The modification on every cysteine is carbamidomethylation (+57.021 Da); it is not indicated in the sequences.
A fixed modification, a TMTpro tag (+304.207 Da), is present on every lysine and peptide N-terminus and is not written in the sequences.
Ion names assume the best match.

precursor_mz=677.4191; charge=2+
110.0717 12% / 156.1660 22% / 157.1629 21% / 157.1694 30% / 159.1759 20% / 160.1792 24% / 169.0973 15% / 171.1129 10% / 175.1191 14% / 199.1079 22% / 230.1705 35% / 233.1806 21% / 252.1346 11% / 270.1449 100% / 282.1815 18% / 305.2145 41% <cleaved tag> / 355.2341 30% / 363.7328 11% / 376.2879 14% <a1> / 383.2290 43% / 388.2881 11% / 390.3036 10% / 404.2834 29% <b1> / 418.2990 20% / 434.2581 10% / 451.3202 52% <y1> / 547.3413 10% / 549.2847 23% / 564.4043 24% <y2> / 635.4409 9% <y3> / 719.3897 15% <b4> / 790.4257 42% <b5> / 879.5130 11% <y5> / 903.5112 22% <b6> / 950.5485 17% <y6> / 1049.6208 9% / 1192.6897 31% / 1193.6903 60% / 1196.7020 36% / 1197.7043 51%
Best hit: VADEALK 75%; EDVAALK 5%
More than one peptide fits the precursor and some of the fragments.

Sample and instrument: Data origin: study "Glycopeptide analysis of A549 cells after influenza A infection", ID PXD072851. Sample conditions: organism: Homo sapiens; influenza A virus; strain: A549; material: cells; fraction: F13. The digestion used trypsin. The method of fragmentation was HCD.